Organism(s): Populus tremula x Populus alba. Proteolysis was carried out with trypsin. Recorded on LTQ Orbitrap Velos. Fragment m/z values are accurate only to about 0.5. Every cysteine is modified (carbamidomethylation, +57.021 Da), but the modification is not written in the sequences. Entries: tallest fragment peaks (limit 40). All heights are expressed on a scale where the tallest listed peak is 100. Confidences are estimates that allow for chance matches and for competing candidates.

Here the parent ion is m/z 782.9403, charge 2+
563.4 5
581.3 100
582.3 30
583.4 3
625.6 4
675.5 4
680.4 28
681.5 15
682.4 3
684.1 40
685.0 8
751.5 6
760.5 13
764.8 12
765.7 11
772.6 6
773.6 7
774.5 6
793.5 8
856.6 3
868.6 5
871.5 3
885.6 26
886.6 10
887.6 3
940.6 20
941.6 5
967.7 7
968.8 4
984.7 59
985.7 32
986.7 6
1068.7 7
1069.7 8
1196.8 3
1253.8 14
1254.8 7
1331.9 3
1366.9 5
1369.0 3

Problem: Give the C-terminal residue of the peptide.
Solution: Residue: lysine (K).

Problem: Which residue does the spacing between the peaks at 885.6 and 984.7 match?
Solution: A residue mass of 99.1, that of valine (V), matches the observed gap of 99.1.

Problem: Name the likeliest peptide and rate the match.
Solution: VVIGQQFIVPSYSK (0.99)

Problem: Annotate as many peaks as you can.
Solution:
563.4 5 y5-H2O
581.3 100 y5
582.3 30 y5 13C
583.4 3 ?
625.6 4 b6
675.5 4 ?
680.4 28 y6
681.5 15 y6 13C
682.4 3 ?
684.1 40 y12^2+
685.0 8 ?
751.5 6 ?
760.5 13 ?
764.8 12 ?
765.7 11 ?
772.6 6 b7
773.6 7 ?
774.5 6 ?
793.5 8 y7
856.6 3 ?
868.6 5 b8-NH3
871.5 3 ?
885.6 26 b8
886.6 10 b8 13C
887.6 3 ?
940.6 20 y8
941.6 5 y8 13C
967.7 7 b9-NH3
968.8 4 b9-NH3 13C
984.7 59 b9
985.7 32 b9 13C
986.7 6 ?
1068.7 7 y9
1069.7 8 ?
1196.8 3 y10
1253.8 14 y11
1254.8 7 y11 13C
1331.9 3 b12
1366.9 5 y12
1369.0 3 ?

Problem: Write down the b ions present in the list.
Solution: b6, b7, b8, b9 and b12.